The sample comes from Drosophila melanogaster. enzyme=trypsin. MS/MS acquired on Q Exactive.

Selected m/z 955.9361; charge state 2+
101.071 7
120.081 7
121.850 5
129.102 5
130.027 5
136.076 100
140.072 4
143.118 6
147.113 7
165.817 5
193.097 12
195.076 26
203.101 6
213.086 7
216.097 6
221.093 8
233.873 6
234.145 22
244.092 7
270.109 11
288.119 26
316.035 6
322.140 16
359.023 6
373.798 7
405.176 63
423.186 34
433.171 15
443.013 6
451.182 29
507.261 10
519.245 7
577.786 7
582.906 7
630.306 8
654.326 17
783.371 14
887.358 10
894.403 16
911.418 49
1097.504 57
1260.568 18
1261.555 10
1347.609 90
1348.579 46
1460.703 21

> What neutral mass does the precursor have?
1909.858 Da, the result of (m/z minus 1.00728) times 2.

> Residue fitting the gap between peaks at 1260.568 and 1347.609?
Gap 87.041: serine (S), residue mass 87.032.

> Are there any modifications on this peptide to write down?
The answer is yes: carbamidomethylation on C12.

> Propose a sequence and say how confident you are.
ETGYISYWQEFC[Carbamidomethyl]ISK
Confidence in the match: 0.99
Also possible: none close

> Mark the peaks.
{"Imm-Q": 101.071, "Imm-F": 120.081, "y1-H2O": 129.102, "Imm-Y": 136.076, "y1": 147.113, "GY-CO internal": 193.097, "a2": 203.101, "b2-H2O": 213.086, "GY internal": 221.093, "y2": 234.145, "b3-H2O": 270.109, "b3": 288.119, "TGY internal": 322.140, "QEF internal": 405.176, "a4": 423.186, "b4-H2O": 433.171, "b4": 451.182, "y4": 507.261, "y5": 654.326, "y6": 783.371, "y7-NH3": 894.403, "y7": 911.418, "y8": 1097.504, "y9": 1260.568, "y10": 1347.609, "y11": 1460.703}

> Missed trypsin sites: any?
None were missed.

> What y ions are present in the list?
y1, y2, y4, y5, y6, y7, y8, y9, y10 and y11.

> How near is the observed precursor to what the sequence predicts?
The error is +1.0 ppm, given a calculated m/z of 955.9351.

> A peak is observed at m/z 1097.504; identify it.
At m/z 1097.504 the ion is y8, which denotes the last 8 residues (WQEFCISK), charge 1+.